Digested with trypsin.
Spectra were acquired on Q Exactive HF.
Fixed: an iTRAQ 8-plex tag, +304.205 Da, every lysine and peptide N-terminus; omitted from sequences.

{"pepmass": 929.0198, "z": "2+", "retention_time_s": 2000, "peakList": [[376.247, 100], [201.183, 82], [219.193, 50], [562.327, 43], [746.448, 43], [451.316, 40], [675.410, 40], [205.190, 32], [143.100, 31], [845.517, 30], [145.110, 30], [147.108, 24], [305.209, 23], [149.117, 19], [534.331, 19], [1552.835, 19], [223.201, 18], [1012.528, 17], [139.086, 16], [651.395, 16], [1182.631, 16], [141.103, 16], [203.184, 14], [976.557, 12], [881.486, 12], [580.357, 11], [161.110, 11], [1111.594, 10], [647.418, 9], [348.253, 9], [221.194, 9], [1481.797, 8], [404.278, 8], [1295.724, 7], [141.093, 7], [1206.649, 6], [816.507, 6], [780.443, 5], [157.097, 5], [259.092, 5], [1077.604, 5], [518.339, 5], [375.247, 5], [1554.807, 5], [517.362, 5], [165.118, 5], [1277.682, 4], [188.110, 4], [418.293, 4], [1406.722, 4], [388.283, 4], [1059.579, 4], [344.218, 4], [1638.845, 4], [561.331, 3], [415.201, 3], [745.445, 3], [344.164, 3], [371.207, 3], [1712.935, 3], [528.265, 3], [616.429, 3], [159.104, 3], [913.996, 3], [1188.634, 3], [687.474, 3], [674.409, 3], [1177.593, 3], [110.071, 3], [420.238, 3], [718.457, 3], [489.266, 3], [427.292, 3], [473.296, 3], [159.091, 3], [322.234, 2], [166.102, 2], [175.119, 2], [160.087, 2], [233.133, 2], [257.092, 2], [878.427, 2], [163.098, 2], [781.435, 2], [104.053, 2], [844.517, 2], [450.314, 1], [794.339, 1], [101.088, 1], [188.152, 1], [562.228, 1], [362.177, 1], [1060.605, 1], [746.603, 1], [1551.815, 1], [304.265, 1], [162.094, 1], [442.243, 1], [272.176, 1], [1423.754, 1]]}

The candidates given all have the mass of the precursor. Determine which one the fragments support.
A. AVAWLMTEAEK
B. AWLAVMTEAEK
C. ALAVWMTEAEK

B, peptide AWLAVMTEAEK. b and y ions that find a matching peak: 14 for A, 20 for B and 14 for C.

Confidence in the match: almost certain
Ions assigned: 104.05 imm M, 159.09 imm W, 305.21 tag ion, 348.25 a_1, 371.21 internal WLA, 376.25 b_1, 451.32 y_1, 534.33 a_2, 562.33 b_2, 580.36 y_2, 647.42 a_3, 651.40 y_3, 675.41 b_3, 718.46 a_4, 746.45 b_4, 780.44 y_4, 845.52 b_5, 881.49 y_5, 976.56 b_6, 1012.53 y_6, 1077.60 b_7, 1111.59 y_7, 1182.63 y_8, 1188.63 b_8-H2O, 1206.65 b_8, 1277.68 b_9, 1295.72 y_9, 1406.72 b_10, 1481.80 y_10